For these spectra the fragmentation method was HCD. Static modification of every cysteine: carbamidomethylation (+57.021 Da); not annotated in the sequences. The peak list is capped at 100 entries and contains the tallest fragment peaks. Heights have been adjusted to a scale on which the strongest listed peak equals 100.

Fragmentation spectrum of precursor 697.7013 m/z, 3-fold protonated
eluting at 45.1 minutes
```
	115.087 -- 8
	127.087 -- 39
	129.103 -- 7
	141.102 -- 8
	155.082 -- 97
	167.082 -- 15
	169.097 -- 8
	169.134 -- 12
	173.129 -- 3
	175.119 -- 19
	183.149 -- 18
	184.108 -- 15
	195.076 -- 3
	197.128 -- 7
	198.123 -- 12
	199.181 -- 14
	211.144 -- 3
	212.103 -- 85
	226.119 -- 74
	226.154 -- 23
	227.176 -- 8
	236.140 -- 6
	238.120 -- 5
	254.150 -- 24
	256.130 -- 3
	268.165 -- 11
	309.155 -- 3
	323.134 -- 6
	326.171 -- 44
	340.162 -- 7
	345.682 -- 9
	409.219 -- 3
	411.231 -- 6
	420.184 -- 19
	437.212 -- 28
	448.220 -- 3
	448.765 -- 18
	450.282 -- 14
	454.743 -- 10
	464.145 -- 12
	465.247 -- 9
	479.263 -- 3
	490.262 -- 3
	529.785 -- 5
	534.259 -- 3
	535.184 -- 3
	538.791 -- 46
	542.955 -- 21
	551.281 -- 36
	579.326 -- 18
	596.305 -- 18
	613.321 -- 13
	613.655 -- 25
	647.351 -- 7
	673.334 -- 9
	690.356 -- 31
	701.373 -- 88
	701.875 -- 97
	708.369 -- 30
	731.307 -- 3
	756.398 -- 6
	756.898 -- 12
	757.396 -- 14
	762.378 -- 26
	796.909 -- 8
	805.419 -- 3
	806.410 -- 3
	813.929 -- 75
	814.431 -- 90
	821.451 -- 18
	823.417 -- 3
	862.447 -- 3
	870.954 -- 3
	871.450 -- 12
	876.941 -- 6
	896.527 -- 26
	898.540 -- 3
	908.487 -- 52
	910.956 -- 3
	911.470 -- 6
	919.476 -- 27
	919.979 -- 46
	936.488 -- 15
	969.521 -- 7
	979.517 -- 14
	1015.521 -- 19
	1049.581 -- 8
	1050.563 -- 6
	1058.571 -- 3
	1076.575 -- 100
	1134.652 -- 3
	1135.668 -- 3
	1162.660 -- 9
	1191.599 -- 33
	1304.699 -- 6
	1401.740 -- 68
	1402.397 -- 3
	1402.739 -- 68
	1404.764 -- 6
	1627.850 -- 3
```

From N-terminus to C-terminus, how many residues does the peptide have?
Residues: 19.

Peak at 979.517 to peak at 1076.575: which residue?
The observed gap, 97.058, agrees with the residue mass of proline (P), 97.053.

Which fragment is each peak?
| m/z | ion |
|---|---|
| 127.087 | a2 |
| 141.102 | PA-CO internal |
| 155.082 | b2 |
| 169.097 | PA internal |
| 169.134 | PV-CO internal |
| 175.119 | y1 |
| 183.149 | PI-CO internal |
| 184.108 | PN-CO internal |
| 197.128 | PV internal |
| 198.123 | PQ-CO internal |
| 211.144 | PI internal |
| 212.103 | PN internal |
| 226.119 | PQ internal |
| 226.154 | a3 |
| 236.140 | b3-H2O |
| 238.120 | PAS-H2O internal |
| 254.150 | b3 |
| 256.130 | PAS internal |
| 309.155 | PNP internal |
| 326.171 | PID internal |
| 340.162 | NPQ internal |
| 345.682 | y5-H2O++ |
| 411.231 | y6++ |
| 437.212 | PNPQ internal |
| 448.220 | b5-NH3 |
| 450.282 | y3 |
| 454.743 | y7++ |
| 465.247 | b5 |
| 490.262 | y8++ |
| 529.785 | y9-H2O++ |
| 534.259 | EEFK internal |
| 538.791 | y9++ |
| 551.281 | PQPID internal |
| 579.326 | y4 |
| 596.305 | y10++ |
| 613.321 | y16+++ |
| 613.655 | y16+++ M+1 |
| 647.351 | PNPQPI internal |
| 673.334 | b7-NH3 |
| 690.356 | b7 |
| 701.373 | y12++ |
| 701.875 | y12++ M+1 |
| 708.369 | y5 |
| 756.398 | y13-H2O++ |
| 805.419 | y14-NH3++ |
| 813.929 | y14++ |
| 814.431 | y14++ M+1 |
| 821.451 | y6 |
| 870.954 | y15++ |
| 908.487 | y7 |
| 910.956 | y16-NH3++ |
| 919.476 | y16++ |
| 919.979 | y16++ M+1 |
| 979.517 | y8 |
| 1015.521 | b10 |
| 1058.571 | y9-H2O |
| 1076.575 | y9 |
| 1191.599 | y10 |
| 1401.740 | y12 |
| 1402.739 | y12 M+1 |

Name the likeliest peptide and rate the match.
GPVPNPQPIDPASLEEFKR - 0.99